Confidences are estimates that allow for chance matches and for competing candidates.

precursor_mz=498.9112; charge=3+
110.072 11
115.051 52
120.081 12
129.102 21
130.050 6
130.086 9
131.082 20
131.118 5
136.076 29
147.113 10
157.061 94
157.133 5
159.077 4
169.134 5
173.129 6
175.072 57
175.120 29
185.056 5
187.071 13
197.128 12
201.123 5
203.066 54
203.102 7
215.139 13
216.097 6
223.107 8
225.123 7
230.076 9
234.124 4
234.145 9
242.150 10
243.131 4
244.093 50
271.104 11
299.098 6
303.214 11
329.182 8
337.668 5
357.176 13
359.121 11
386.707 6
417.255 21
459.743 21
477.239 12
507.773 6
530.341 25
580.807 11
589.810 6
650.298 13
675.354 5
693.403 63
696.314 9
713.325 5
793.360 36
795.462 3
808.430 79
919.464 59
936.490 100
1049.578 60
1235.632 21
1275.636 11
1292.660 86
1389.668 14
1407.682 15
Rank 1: SDGGEIQDYLNKR
Confidence: almost certain, 99%
Runners-up: nothing close
PTMs: none
Error: +0.5 ppm
Backbone bonds with an ion: 12 of 12
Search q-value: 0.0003
From protein: Glutaredoxin-2, mitochondrial (NEMVEDRAFT_v1g227249, A7SJ69)
Residues: 55-67
Species: Nematostella vectensis
Observed mass: 1493.712 Da
Peak assignments:
internal-GG 115.051
imm. Y 136.076
internal-GE-CO 159.077
a2 175.072
y1 175.120
b2-H2O 185.056
internal-GE 187.071
b2 203.066
internal-QD-CO 216.097
internal-DGG 230.076
internal-IQ 242.150
internal-QD 244.093
b4-H2O 299.098
y2 303.214
internal-IQD 357.176
internal-DGGE 359.121
y3 417.255
y7-H2O^2+ 459.743
y4 530.341
y9-H2O^2+ 580.807
y9^2+ 589.810
y5 693.403
y6 808.430
y7-NH3 919.464
y7 936.490
y8 1049.578
y10 1235.632
y11-NH3 1275.636
y11 1292.660
y12-H2O 1389.668
y12 1407.682

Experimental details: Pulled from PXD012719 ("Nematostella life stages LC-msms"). Sample species: Nematostella vectensis. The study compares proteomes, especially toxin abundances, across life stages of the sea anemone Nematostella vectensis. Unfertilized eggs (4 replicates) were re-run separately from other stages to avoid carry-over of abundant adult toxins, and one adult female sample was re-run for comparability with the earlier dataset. Peptides were produced with trypsin as the protease. What were the spectra measured on? Q Exactive. These are deconvoluted peaks, so an ion of higher charge, the precursor included, can appear at its 1+ m/z.